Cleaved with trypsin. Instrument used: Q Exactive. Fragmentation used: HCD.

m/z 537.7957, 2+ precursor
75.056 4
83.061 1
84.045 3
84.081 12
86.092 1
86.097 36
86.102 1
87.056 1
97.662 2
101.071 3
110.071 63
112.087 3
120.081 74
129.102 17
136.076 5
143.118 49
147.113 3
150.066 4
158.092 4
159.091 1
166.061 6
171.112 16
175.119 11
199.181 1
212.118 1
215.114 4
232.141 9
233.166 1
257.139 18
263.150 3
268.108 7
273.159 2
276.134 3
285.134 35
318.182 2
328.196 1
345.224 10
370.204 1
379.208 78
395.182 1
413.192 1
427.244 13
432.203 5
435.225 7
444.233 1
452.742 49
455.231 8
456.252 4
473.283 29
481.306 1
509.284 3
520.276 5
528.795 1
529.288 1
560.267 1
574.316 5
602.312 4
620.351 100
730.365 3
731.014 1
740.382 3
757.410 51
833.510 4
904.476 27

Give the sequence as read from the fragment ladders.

Precursor at m/z 537.7957 and 2+, hence neutral mass 1073.577 Da.

From a start of water plus a proton (19.018), the y ions read from the C-terminal end:
y1 175.119: +156.101 = R
y2 232.141: +57.022 = G
y3 345.224: +113.083 = L/I
y4 473.283: +128.059 = Q
y5 620.351: +147.068 = F
y6 757.410: +137.059 = H
y7 904.476: +147.066 = F
Beyond the last y ion, up to the whole peptide (MH+): 170.11 = a gap, perhaps A + V, or G + L/I

b series, N-terminal residue first, counted from a proton (1.007):
b2 171.112: +170.105 = a gap, perhaps A + V, or G + L/I
b3 318.182: +147.070 = F
b5 602.312: +284.130 = a gap, perhaps F + H
b6 730.365: +128.053 = Q
Last b ion to MH+ minus water: 326.21 = a gap, left open

These steps get as far as <gap 170.105>FHFQLGR, leaving the gaps open. Any L could be I.

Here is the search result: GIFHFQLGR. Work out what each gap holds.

GI weighs 170.106, for the gap of 170.105.
The whole peptide comes to 1073.577 Da, against 1073.577 measured.

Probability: 99%
Explained peaks:
175.119 → y1 +R
232.141 → y2 +G
345.224 → y3 +L
473.283 → y4 +Q
620.351 → y5 +F
757.410 → y6 +H
379.208 → y6++
904.476 → y7 +F
452.742 → y7++
509.284 → y8++ +I
171.112 → b2 +GI
318.182 → b3 +F
602.312 → b5 +HF
730.365 → b6 +Q
158.092 → y1-NH3
215.114 → y2-NH3
328.196 → y3-NH3
456.252 → y4-NH3
740.382 → y6-NH3
444.233 → y7-NH3++
143.118 → a2
574.316 → a5
528.795 → prec-H2O++
257.139 → int. FH-CO
276.134 → int. FQ
285.134 → int. FH
413.192 → int. HFQ
432.203 → int. FHF
84.045 → imm. Q-NH3
86.097 → imm. L/I
101.071 → imm. Q
110.071 → imm. H
112.087 → imm. R-NH3
120.081 → imm. F